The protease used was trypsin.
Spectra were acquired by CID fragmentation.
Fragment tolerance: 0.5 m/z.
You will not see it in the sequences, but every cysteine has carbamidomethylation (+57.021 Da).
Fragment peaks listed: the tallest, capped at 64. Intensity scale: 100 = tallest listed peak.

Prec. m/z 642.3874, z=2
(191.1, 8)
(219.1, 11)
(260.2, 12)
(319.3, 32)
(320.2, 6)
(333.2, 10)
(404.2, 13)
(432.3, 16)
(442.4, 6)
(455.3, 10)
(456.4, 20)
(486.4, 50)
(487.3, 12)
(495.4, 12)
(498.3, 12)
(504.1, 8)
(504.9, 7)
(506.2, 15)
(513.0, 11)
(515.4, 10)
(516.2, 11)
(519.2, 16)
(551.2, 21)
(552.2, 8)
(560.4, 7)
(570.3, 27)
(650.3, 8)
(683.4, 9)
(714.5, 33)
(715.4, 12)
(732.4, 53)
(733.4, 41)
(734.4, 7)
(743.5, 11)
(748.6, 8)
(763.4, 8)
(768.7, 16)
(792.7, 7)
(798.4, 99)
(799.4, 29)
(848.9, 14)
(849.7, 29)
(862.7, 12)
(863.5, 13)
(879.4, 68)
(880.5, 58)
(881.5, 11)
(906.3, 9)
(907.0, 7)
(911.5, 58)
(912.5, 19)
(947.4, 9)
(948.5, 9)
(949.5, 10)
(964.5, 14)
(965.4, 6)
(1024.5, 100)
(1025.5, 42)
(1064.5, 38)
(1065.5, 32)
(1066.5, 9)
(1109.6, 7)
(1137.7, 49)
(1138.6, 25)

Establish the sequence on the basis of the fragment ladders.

The precursor ion (m/z 642.3874, charge 2+) has a neutral mass of 1282.760 Da.

The y ions, taken from the C-terminus, build up from water plus a proton (19.018):
y2 260.2: +241.2 = a gap that could be K/Q + L/I
y4 486.4: +226.2 = a gap that could be E + P, or L/I + L/I
y6 714.5: +228.1 = a gap that could be D + L/I, or E + V, or M + P, or N + N
From the last y ion to the whole peptide (MH+): 569.3 = a stretch of undetermined residues

The b-ion series, read from the N-terminus, with a start of 1.007 (one proton):
b ion 455.3: +454.3 = a stretch of undetermined residues
b ion 570.3: +115.0 = D
b ion 683.4: +113.1 = L/I
b ion 798.4: +115.0 = D
b ion 911.5: +113.1 = L/I
b ion 1024.5: +113.0 = L/I
b ion 1137.7: +113.2 = L/I
MH+ - H2O - last b ion: 128.1 = K/Q

Sequence with mass gaps: {454.3}DLDLLL(K/Q). L = Leu or Ile.

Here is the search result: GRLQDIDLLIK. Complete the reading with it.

Gap 454.3 -> GRLQ (454.265)
Whole peptide: calculated 1282.761 Da, measured 1282.760.

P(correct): 99%
Identified fragments:
- y2, 260.2
- b4, 455.3
- b8^2, 456.4
- y4, 486.4
- y4 13C, 487.3
- b9^2, 513.0
- b10-H2O^2, 560.4
- b5, 570.3
- b6, 683.4
- y6, 714.5
- y6 13C, 715.4
- b7, 798.4
- b7 13C, 799.4
- b8, 911.5
- b8 13C, 912.5
- b9, 1024.5
- b9 13C, 1025.5
- a10, 1109.6
- b10, 1137.7
- b10 13C, 1138.6